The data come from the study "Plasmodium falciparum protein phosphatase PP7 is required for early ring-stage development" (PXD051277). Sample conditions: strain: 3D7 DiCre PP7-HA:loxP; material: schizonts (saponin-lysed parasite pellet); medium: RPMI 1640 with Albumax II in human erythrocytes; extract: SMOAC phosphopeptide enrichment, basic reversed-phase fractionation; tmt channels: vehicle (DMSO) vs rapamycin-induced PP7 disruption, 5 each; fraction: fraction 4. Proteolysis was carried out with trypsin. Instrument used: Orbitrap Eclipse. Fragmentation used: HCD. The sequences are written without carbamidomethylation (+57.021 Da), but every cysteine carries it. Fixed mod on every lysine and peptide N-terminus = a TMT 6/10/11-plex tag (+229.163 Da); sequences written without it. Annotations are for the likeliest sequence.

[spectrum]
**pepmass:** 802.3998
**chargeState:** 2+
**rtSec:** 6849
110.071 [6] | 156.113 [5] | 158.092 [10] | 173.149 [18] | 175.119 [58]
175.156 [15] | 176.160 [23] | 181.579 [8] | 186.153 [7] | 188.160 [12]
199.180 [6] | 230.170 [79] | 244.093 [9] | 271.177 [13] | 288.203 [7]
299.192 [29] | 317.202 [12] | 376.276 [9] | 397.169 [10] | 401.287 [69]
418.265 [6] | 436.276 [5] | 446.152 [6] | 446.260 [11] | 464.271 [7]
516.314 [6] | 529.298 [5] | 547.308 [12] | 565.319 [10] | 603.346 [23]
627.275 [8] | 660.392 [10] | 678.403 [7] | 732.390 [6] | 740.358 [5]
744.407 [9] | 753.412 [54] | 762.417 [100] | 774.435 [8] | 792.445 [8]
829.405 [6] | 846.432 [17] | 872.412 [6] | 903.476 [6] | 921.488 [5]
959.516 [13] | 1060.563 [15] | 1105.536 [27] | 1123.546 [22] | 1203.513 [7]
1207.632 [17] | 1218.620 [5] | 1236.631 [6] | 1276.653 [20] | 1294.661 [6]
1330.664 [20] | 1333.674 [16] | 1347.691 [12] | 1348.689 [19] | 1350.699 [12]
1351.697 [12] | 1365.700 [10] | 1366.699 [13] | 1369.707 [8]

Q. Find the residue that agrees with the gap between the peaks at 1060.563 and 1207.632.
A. Spacing 147.069 -> phenylalanine (F), residue mass 147.068.

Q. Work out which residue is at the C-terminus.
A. R (arginine).

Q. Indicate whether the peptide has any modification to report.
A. Reportable modification: yes; phosphorylation on S1.

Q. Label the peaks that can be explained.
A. y1 (175.119), y2 (288.203), y3 (401.287), y4 (516.314), y5 (603.346), y6 (732.390), y7 (846.432), y8 (959.516), y9 (1060.563), y10 (1207.632), b1 (397.169), b5 (872.412), b8 (1203.513), y1-NH3 (158.092), y2-NH3 (271.177), y7-NH3 (829.405), b2-H3PO4 (446.260), b3-H3PO4 (547.308), b3-H2O (627.275), b4-H3PO4 (660.392), b4-H2O (740.358), b5-H3PO4 (774.435), b6-H3PO4 (903.476), b8-H3PO4 (1105.536), b9-H3PO4 (1218.620), precursor-H3PO4++ (753.412), int. NE (244.093), int. NESD (446.152), intact tag (230.170)

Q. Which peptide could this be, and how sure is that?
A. S(+79.97)FTINESDLLR (very strong)

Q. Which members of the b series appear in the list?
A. b1, b5 and b8.

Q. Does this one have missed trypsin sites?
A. No, none.